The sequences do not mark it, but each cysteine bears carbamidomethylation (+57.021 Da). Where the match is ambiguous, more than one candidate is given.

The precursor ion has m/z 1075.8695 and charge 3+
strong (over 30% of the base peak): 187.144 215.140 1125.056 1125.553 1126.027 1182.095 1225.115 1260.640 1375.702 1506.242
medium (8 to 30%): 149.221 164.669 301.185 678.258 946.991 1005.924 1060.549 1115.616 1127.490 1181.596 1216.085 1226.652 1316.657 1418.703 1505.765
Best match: TLSSSTQASIEIDSLYEGIDFYTSITRAR isolated at M+1
Assignment confidence: 90%
Modifications: none
Source protein: Heat shock cognate 71 kDa protein (HSPA8, P11142)
Neutral mass: 3224.587 Da (M+1 peak)
Interpreted peaks:
1060.549  y18^2+
1125.056  y19^2+
1181.596  y20^2+
1225.115  y21^2+
1260.640  y22^2+
1418.703  y25^2+
1505.765  y27^2+
215.140  b2
187.144  a2
1125.553  y19^2+ iso1
1182.095  y20^2+ iso1

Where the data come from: This sample is of Homo sapiens origin. The sample was digested using trypsin. Fragment ions were generated by HCD.